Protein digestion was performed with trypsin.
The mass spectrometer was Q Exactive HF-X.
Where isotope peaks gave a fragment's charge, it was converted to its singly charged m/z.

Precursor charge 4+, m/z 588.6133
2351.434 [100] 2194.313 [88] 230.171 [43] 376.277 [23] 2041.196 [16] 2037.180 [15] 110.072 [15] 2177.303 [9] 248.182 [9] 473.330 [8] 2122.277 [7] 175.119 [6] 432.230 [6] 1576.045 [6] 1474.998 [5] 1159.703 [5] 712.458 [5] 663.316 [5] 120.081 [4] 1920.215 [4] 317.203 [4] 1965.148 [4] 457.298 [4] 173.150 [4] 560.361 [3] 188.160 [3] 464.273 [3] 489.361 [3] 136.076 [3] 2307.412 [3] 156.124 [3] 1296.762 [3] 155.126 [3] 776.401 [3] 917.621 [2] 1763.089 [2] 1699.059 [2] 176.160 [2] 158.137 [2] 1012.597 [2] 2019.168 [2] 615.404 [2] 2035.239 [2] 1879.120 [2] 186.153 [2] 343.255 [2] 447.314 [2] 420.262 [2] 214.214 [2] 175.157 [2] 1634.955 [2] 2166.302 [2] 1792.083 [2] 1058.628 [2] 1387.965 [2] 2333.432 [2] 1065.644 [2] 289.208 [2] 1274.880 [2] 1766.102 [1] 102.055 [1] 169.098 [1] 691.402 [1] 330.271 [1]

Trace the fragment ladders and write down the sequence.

The 4+ precursor at m/z 588.6133 corresponds to a neutral mass of 2350.424 Da.

y series, reading in from the C-terminus, initial value water plus a proton (19.018):
y1 376.277: +357.259 = K(+229.16)
y2 473.330: +97.053 = P
y3 560.361: +87.031 = S
y4 917.621: +357.260 = K(+229.16)
y5 1274.880: +357.259 = K(+229.16)
y6 1387.965: +113.085 = L/I
y7 1474.998: +87.033 = S
y8 1576.045: +101.047 = T
y? 1920.215: +344.170 = a gap of unknown composition
y? 2035.239: +115.024 = D
Last y -> MH+ (whole peptide): 316.19 = S with the terminal +229.16

Reading the b ions from the N-terminus, with a proton (1.007) as the start:
b1 317.203: +316.196 = S with the terminal +229.16
b2 432.230: +115.027 = D
b? 663.316: +231.086 = a gap, perhaps A + C(+57.02)
b? 776.401: +113.085 = L/I
b? 1792.083: +1015.682 = a gap of unknown composition
b? 1879.120: +87.037 = S
The gap from the last b ion to the whole peptide (MH+, less water) is 454.30, which corresponds to a gap, perhaps K(+229.16) + P

What the steps support is (+229.16)-SD[gap 231.086]LTSLK(+229.16)K(+229.16)SPK(+229.16); they leave the rest open. L is written for L/I.

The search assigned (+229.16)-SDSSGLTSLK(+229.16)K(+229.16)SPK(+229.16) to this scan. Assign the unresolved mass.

SSG weighs 231.086, for the gap of 231.086.
The whole peptide comes to 2350.424 Da, against 2350.424 measured.

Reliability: secure, 99%
Fragment assignments:
whole tag	230.171
a1+	289.208
b1+	317.203
y1+	376.277
b2+	432.230
y2+	473.330
y3+	560.361
b5+	663.316
b6+	776.401
y4+	917.621
y5+	1274.880
y6+	1387.965
y7+	1474.998
y8+	1576.045
b11+	1792.083
b12+	1879.120
y12+	1920.215
y13+	2035.239
p+	2351.434